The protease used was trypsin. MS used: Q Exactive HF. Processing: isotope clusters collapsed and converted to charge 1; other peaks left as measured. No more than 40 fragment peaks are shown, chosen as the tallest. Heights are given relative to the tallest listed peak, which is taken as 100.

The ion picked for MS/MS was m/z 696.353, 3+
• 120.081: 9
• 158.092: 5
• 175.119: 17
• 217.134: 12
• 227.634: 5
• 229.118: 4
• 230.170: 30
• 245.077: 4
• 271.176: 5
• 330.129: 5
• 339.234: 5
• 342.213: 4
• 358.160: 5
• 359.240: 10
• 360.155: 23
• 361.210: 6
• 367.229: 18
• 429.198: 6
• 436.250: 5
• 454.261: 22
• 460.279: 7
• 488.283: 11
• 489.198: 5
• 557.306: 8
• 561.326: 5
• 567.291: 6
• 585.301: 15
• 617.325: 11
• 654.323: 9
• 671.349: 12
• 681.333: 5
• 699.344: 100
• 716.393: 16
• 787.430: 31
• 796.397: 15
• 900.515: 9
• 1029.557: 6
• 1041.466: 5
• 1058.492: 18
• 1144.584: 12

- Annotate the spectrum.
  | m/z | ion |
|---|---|
| 175.119 | y1 |
| 359.240 | y3 |
| 488.283 | y4 |
| 617.325 | y5 |
| 716.393 | y6 |
| 787.430 | y7 |
| 900.515 | y8 |
| 1029.557 | y9 |
| 1144.584 | y10 |
| 367.229 | b1 |
| 454.261 | b2 |
| 227.634 | b2++ |
| 585.301 | b3 |
| 699.344 | b4 |
| 796.397 | b5 |
| 1058.492 | b7 |
| 158.092 | y1-NH3 |
| 271.176 | y2-NH3 |
| 342.213 | y3-NH3 |
| 436.250 | b2-H2O |
| 567.291 | b3-H2O |
| 681.333 | b4-H2O |
| 1041.466 | b7-NH3 |
| 339.234 | a1 |
| 557.306 | a3 |
| 671.349 | a4 |
| 229.118 | VE internal |
| 245.077 | DE internal |
| 330.129 | EEA internal |
| 358.160 | DEI internal |
| 360.155 | PFD internal |
| 429.198 | DEIA internal |
| 489.198 | PFDE internal |
| 120.081 | Imm-F |
| 230.170 | cleaved tag |

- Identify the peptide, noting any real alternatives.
  #1 [+229.1629]-HSMNPFDEIAVEEAIR (99%)

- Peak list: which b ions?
  b1, b2, b3, b4, b5 and b7.

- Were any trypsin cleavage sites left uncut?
  Zero missed sites.

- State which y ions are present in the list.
  y1, y3, y4, y5, y6, y7, y8, y9 and y10.

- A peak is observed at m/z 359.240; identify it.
  The peak at m/z 359.240 is assigned to y3, which represents the last 3 residues (AIR), charge 1+.